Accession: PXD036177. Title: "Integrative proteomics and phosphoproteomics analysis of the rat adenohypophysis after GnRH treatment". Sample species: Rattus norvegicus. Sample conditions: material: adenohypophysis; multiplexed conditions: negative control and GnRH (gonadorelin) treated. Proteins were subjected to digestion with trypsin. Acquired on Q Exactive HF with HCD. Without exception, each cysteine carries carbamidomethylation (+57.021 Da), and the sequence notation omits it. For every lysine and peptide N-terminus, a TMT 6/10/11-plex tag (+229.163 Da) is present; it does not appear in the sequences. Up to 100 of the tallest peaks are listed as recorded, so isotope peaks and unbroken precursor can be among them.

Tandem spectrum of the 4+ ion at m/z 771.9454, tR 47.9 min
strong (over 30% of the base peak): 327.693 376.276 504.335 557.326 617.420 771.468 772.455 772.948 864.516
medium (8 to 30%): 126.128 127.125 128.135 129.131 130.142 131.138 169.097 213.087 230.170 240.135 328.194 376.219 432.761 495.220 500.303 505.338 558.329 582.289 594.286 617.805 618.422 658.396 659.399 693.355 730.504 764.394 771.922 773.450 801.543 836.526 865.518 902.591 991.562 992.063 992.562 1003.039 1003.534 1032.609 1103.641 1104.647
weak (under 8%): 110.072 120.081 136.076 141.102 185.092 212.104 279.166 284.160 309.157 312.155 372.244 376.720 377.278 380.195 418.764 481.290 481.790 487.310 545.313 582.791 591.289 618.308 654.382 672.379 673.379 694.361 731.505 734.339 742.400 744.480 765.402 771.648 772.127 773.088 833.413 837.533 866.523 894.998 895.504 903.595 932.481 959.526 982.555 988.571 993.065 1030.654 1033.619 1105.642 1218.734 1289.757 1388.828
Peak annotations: 376.276 = y1 +K; 504.335 = y2 +Q; 617.420 = y3 +L; 730.504 = y4 +L; 801.543 = y5 +A; 902.591 = y6 +T; 1030.654 = y7 +Q; 1218.734 = y9 +ST; 1289.757 = y10 +A; 1388.828 = y11 +V; 991.562 = y17²⁺; 372.244 = b2 +AA; 500.303 = b3 +Q; 557.326 = b4 +G; 654.382 = b5 +P; 864.516 = b7 +PL; 1032.609 = b9 +PA; 1103.641 = b10 +A; 487.310 = y2-NH3; 982.555 = y17-H2O²⁺; 836.526 = a7; 141.102 = internal PA-CO; 169.097 = internal PA; 212.104 = internal PN; 240.135 = internal PAA; 309.157 = internal PPN; 380.195 = internal QGPP; 495.220 = internal PPNAD; 594.286 = internal PPNADV; 230.170 = tag ion; 126.128 = reporter ion; 127.125 = reporter ion; 128.135 = reporter ion; 129.131 = reporter ion; 130.142 = reporter ion; 131.138 = reporter ion; 377.278 = y1 M+1; 505.338 = y2 M+1; 558.329 = b4 M+1; 618.422 = y3 M+1; 731.505 = y4 M+1; 837.533 = a7 M+1; 865.518 = b7 M+1; 866.523 = b7 M+2; 903.595 = y6 M+1; 992.063 = y17²⁺ M+1; 992.562 = y17²⁺ M+2; 993.065 = y17²⁺ M+3; 1033.619 = b9 M+1; 1104.647 = b10 M+1; 1105.642 = b10 M+2
Top candidate: AAQGPPLPAAPPNADVVASTQTALLQK 99%
Molecular formula: C132[13C]8H232N34[15N]2O41; Mass error: +4.5 ppm; Bond coverage: 17 of 26; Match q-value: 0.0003; Source protein: Mammary tumor virus receptor 2, isoform CRA_a (Znrd2, A6HZ96); Location: 134-160; Observed mass: 3083.752 Da